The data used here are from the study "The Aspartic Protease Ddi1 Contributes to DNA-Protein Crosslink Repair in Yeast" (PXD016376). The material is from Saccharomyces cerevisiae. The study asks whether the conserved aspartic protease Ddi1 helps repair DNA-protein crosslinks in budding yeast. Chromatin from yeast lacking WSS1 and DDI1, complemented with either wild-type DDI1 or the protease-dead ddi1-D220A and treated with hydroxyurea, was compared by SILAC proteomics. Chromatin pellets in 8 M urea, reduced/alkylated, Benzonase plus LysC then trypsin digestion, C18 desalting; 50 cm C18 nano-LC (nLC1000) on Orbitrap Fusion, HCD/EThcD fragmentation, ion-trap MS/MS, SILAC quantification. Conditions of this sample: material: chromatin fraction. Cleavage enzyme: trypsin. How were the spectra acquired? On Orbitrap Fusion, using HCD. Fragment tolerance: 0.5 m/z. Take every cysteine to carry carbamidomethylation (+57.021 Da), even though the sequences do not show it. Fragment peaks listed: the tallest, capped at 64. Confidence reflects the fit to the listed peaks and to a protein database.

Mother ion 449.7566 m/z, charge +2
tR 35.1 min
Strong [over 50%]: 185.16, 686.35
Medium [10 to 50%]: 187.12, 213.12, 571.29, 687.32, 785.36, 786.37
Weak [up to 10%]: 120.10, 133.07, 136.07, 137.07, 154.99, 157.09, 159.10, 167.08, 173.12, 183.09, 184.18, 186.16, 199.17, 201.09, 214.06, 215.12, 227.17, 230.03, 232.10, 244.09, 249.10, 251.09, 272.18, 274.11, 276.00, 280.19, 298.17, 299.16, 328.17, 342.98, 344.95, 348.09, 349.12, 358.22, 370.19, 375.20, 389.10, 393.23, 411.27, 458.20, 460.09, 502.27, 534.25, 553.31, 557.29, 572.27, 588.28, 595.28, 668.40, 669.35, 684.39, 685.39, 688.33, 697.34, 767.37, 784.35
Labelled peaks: 298.17: y2 +IR[Label:13C(6)15N(4)] | 411.27: y3 +I | 571.29: y4 +C | 686.35: y5 +D | 785.36: y6 +V | 213.12: b2 +IV | 328.17: b3 +D | 167.08: y1-H2O | 280.19: y2-H2O | 668.40: y5-H2O | 185.16: a2 or y1 | 572.27: y4 iso1 | 687.32: y5 iso1 | 786.37: y6 iso1
Best hit: IVDCIIR[Label:13C(6)15N(4)] 0.99
Chemical formula: C32[13C]6H69N7[15N]4O11S
Calculated monoisotopic mass: 897.4981 Da
Precursor error: +0.6 ppm
Protein's organism: Saccharomyces cerevisiae